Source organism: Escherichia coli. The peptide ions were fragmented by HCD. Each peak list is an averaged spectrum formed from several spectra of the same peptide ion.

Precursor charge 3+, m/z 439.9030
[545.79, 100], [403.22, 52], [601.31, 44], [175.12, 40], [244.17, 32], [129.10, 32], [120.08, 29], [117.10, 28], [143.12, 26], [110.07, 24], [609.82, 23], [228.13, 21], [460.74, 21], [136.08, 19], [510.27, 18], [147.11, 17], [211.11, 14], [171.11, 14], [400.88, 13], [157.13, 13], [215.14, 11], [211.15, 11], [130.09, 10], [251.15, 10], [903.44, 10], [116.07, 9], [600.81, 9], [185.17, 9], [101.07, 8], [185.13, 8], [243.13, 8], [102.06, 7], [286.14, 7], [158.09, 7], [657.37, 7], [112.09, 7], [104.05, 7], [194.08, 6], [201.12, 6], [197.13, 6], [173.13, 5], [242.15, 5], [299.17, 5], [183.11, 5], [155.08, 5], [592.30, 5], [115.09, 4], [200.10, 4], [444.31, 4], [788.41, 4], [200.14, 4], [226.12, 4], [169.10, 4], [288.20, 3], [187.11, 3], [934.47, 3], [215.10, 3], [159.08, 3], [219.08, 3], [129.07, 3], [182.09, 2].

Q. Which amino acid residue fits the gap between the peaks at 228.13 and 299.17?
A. The spacing of 71.04 matches alanine (A), whose residue mass is 71.04.

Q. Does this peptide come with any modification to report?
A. Negative.

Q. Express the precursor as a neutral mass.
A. A neutral mass of 1316.687 Da follows from (m/z − 1.00728) × 3.

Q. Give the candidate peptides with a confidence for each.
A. VQAVDMTELRR
Assignment confidence: 99%
Could also be: none in contention

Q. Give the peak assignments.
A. 545.79 y9++ | 403.22 y6++ | 601.31 y10-NH3++ | 175.12 y1 | 143.12 internal-AV-CO | 609.82 y10++ | 228.13 b2 | 460.74 y7++ | 510.27 y8++ | 211.11 b2-NH3 | 171.11 internal-AV | 215.14 internal-EL-CO | 903.44 y7-NH3 | 600.81 y10-H2O++ | 101.07 imm. Q | 243.13 internal-EL | 102.06 imm. E | 286.14 internal-AVD | 158.09 y1-NH3 | 657.37 y5-NH3 | 112.09 imm. R-NH3 | 104.05 imm. M | 299.17 b3 | 200.10 internal-QA | 444.31 y3 | 788.41 y6-NH3 | 200.14 a2 | 187.11 internal-VD-CO | 215.10 internal-VD

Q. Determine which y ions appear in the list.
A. y1, y3, y6, y7, y8, y9 and y10.

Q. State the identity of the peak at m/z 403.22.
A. Ion y6++ is the peak at m/z 403.22: the last 6 residues (MTELRR), charge 2+.

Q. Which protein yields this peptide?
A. L-fucose isomerase (fucI, P69922), residues 205 to 215.